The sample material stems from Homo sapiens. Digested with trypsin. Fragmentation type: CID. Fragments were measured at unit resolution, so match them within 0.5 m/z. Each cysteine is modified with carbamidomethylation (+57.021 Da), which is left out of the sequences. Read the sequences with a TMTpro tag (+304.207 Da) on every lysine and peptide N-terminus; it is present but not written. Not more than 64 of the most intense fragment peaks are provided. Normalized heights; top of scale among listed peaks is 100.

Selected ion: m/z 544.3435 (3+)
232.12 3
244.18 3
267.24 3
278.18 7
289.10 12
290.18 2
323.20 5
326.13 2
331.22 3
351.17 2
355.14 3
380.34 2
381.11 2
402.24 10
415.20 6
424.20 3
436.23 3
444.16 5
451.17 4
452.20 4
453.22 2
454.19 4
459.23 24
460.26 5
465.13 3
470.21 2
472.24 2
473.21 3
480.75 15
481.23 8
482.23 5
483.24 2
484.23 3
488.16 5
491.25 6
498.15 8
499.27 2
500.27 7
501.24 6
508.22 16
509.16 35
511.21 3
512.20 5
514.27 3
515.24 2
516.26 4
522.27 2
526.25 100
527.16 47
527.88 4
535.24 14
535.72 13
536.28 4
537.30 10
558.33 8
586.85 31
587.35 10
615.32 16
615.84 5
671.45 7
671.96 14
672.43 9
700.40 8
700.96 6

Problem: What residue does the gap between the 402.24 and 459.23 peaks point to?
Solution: Peak-to-peak difference 56.99; matches glycine (G), residue mass 57.02.

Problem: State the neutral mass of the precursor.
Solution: It comes to 1630.009 Da, via (m/z − 1.00728) × 3.

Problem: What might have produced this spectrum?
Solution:
- SAVLTALIVGLGGR, secure, 99%

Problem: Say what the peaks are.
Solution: 586.85 is b9^2 | 459.23 is y5 | 615.32 is b10^2 | 480.75 is b7^2 | 535.24 is y11^2 | 671.96 is b11^2 | 289.10 is y3 | 537.30 is b8^2 | 402.24 is y4 | 558.33 is y6 | 671.45 is y7 | 460.26 is y5 13C | 232.12 is y2